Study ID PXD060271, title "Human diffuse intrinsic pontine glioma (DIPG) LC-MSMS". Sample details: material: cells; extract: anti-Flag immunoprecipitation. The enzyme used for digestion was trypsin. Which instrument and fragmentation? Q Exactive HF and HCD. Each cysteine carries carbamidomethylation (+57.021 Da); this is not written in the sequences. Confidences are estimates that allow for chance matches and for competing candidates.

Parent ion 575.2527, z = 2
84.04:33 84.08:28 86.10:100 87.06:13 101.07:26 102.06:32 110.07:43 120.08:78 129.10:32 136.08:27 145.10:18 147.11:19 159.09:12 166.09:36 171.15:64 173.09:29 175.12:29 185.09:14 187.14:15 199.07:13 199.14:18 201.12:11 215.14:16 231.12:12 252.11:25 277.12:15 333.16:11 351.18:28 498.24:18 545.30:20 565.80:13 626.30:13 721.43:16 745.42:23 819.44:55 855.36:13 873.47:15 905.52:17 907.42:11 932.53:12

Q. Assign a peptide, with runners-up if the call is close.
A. HNVFQNDEF
Match probability: 99%

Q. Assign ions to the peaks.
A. 166.09 y1, 252.11 b2, 351.18 b3, 498.24 b4, 626.30 b5, 277.12 y2-H2O, 333.16 b3-H2O, 84.04 immonium E-H2O, 87.06 immonium N, 101.07 immonium Q, 102.06 immonium E, 110.07 immonium H, 120.08 immonium F

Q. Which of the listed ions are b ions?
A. b2, b3, b4 and b5.

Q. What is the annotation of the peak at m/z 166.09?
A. m/z 166.09 = y1; the last residue (F), charge 1+.